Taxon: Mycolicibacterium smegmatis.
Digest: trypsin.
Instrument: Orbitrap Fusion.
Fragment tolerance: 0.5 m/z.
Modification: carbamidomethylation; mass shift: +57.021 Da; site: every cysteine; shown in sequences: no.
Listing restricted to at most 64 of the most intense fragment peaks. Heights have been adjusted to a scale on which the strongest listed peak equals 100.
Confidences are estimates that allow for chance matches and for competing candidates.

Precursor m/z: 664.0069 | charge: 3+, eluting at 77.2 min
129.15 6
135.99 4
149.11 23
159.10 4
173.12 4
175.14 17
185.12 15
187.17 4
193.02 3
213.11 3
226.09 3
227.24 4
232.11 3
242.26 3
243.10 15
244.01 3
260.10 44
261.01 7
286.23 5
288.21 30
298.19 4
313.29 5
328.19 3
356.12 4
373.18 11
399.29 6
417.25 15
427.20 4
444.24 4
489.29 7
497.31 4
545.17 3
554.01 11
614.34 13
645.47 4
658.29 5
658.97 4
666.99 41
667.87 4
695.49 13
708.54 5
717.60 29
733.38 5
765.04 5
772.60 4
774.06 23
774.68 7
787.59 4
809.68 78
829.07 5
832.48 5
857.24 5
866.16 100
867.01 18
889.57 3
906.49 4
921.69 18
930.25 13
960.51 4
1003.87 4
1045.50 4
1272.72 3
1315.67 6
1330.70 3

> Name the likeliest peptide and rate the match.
{"MQLALTPEEAAFRDELR": "almost certain"}

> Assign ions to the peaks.
| m/z | ion |
|---|---|
| 175.14 | y1 |
| 232.11 | a2 |
| 243.10 | b2-NH3 |
| 260.10 | b2 |
| 288.21 | y2 |
| 356.12 | b3-NH3 |
| 373.18 | b3 |
| 399.29 | y3-H2O |
| 417.25 | y3 |
| 427.20 | b4-NH3 |
| 444.24 | b4 |
| 489.29 | y8 2+ |
| 554.01 | y9 2+ |
| 614.34 | y16-H2O 3+ |
| 666.99 | y11 2+ |
| 717.60 | y12 2+ |
| 774.06 | y13 2+ |
| 787.59 | b14 2+ |
| 809.68 | y14 2+ |
| 866.16 | y15 2+ |
| 906.49 | y7 |
| 921.69 | y16-NH3 2+ |
| 930.25 | y16 2+ |
| 960.51 | y8-NH3 |
| 1315.67 | y11-NH3 |

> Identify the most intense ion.
The ion y15 2+ gives the peak at m/z 866.16; it corresponds to the last 15 residues (LALTPEEAAFRDELR), charge 2+.

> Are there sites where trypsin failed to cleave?
Count: 1. Location: after R13.

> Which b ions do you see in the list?
b2, b3, b4 and b14.